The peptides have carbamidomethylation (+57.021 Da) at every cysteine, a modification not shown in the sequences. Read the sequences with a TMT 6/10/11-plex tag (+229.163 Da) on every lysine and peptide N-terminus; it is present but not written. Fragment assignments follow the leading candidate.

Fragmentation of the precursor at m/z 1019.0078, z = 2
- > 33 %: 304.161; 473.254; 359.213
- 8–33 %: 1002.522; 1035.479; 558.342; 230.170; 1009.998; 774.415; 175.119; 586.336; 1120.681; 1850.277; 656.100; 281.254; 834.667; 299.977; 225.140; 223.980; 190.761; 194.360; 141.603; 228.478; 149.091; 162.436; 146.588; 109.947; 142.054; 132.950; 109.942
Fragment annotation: {"175.12": "y1", "304.16": "y2", "1035.48": "y9", "359.21": "b1", "473.25": "b2", "586.34": "b3", "774.42": "b5", "1002.52": "b7", "558.34": "a3", "1010.00": "precursor-H2O²⁺", "230.17": "whole tag"}
Candidate peptides:
  ENLSTVEGNFANIDER (prob. 0.90)
Molecular formula: C83[13C]4H138N23[15N]O32 | Monoisotopic mass: 2036.0014 Da | Explained intensity: 59% | Taxon: Felis catus | Neutral mass: 2036.001 Da | Order not fixed by the main ion series: S4-T5, V6-E7, G8-D14

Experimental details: Sample origin: Felis catus. Experimental condition: material: kidney cortex. enzyme=trypsin. Instrument of acquisition: Orbitrap Fusion Lumos.